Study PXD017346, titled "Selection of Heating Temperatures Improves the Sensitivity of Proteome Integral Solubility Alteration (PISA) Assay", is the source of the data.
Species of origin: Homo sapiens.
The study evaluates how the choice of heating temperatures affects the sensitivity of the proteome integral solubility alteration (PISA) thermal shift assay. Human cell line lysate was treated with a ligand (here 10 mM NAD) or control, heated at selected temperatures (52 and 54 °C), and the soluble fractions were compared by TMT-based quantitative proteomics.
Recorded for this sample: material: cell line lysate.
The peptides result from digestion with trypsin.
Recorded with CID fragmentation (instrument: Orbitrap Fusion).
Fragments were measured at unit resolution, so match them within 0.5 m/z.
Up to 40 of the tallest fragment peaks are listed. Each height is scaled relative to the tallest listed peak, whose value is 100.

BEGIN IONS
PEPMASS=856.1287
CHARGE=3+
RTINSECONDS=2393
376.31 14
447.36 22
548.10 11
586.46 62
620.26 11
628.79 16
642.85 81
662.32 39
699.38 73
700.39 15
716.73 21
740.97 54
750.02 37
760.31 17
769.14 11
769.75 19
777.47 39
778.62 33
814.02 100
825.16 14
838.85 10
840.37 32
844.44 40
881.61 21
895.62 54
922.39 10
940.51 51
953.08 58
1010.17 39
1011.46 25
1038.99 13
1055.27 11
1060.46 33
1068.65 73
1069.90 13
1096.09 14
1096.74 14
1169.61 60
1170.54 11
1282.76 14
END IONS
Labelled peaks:
m/z 376.31: y1
m/z 447.36: y2
m/z 662.32: y4
m/z 777.47: y5
m/z 940.51: y6
m/z 1011.46: y7
m/z 1068.65: y8
m/z 1169.61: y9
m/z 1282.76: y10
m/z 586.46: b8(2+)
m/z 642.85: b9(2+)
m/z 699.38: b10(2+)
m/z 750.02: b11(2+)
m/z 814.02: b13(2+)
m/z 895.62: b14(2+)
m/z 953.08: b15(2+)
m/z 1010.17: b16(2+)
m/z 1060.46: b17(2+)
m/z 760.31: y5-17
m/z 922.39: y6-18
m/z 740.97: b11-18(2+)
m/z 1170.54: y9 M+1
Call: (tmt)-FEPIHGNFLLTGAYDNTAK(tmt) (prob. 99%)
Precursor error: +0.4 ppm
Cleavages seen: 11 of 18
Protein: U4/U6 small nuclear ribonucleoprotein Prp4 (PRPF4, O43172)